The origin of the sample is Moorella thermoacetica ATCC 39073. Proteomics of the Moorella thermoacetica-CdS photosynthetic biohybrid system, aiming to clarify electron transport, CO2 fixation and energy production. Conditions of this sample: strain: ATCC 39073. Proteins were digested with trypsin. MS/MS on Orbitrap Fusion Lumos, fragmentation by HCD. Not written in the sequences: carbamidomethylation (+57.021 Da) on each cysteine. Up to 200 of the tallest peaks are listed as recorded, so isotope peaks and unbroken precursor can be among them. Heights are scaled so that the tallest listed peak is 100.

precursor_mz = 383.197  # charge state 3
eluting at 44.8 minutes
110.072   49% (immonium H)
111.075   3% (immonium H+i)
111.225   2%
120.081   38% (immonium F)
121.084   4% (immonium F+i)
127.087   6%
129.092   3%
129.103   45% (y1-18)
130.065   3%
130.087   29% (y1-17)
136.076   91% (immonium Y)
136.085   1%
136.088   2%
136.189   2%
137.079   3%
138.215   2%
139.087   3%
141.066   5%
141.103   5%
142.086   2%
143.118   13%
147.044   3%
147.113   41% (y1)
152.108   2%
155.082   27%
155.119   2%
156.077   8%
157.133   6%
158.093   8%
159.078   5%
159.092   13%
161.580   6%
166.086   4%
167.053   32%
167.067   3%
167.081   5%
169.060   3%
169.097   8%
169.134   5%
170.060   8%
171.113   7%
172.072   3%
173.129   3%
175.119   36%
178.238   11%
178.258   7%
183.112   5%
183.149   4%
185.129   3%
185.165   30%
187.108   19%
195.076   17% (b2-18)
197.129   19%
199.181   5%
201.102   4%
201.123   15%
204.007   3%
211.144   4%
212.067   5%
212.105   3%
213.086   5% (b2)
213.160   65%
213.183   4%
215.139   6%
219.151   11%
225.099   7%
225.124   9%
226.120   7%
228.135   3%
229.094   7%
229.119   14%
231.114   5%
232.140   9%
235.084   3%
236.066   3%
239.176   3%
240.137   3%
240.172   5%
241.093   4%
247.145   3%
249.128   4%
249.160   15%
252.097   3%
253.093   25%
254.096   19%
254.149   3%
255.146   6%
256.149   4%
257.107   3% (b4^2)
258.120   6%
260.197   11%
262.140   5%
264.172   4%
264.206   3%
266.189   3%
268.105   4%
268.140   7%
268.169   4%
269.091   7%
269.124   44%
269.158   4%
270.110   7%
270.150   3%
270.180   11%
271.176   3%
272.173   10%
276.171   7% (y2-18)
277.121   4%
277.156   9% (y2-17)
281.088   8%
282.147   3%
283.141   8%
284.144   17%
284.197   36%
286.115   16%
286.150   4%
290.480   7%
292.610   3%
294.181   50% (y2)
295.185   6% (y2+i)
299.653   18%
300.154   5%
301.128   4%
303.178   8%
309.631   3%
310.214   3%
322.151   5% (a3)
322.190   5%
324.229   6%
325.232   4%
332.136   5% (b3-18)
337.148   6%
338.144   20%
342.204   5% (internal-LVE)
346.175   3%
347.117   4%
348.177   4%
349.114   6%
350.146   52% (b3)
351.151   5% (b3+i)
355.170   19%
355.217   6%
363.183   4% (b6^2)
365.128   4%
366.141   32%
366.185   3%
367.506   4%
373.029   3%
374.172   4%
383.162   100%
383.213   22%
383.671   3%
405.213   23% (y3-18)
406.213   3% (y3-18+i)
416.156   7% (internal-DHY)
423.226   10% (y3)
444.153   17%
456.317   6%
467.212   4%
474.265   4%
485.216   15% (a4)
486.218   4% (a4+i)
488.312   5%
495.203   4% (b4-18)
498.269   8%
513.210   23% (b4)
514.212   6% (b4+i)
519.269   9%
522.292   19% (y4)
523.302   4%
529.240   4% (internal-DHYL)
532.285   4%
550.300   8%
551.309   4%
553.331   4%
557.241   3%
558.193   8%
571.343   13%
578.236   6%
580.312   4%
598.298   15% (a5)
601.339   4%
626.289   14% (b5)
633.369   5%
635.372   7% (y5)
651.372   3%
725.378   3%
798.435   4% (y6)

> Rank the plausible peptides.
1. PDHYLVEFK	0.99

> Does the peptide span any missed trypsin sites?
Zero.

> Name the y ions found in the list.
y1, y2, y3, y4, y5 and y6.